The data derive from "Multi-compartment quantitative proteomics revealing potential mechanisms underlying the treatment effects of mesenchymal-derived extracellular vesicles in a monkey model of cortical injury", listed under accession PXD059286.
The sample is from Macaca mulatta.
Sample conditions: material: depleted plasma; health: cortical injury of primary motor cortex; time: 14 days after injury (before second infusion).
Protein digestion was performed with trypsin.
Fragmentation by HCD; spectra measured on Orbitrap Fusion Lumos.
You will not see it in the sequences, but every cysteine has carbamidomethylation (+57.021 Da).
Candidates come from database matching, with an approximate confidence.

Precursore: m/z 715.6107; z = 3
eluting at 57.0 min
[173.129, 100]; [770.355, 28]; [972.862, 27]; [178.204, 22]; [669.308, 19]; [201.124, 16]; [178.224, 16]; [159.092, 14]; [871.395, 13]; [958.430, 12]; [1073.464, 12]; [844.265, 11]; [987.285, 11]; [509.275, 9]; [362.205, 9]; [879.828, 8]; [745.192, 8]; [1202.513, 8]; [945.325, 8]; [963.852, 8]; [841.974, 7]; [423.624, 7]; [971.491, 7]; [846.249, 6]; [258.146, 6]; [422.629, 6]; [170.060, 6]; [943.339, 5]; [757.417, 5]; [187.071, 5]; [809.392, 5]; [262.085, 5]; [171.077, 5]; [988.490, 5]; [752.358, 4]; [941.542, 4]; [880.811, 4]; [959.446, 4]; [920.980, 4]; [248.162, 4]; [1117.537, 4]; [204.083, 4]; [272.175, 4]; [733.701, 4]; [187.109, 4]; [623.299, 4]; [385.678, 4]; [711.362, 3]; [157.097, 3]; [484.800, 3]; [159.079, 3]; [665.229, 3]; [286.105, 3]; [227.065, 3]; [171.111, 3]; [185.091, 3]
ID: SLGECCDVEDSTTCFNTK and a sodium ion in place of a proton (+21.982 Da), position not fixed by the fragments, 0.90
Neutral mass: 2143.810 Da
What each peak is: {"159.079": "int GE-CO", "173.129": "a2+", "187.071": "int GE", "201.124": "b2+", "248.162": "y2+", "258.146": "b3+", "262.085": "int TC", "362.205": "y3+", "385.678": "y6++", "509.275": "y4+", "669.308": "y5+", "770.355": "y6+", "844.265": "b7+", "871.395": "y7+", "879.828": "y14++", "943.339": "b8+", "958.430": "y8+", "963.852": "y16-H2O++", "972.862": "y16++", "1073.464": "y9+", "1202.513": "y10+"}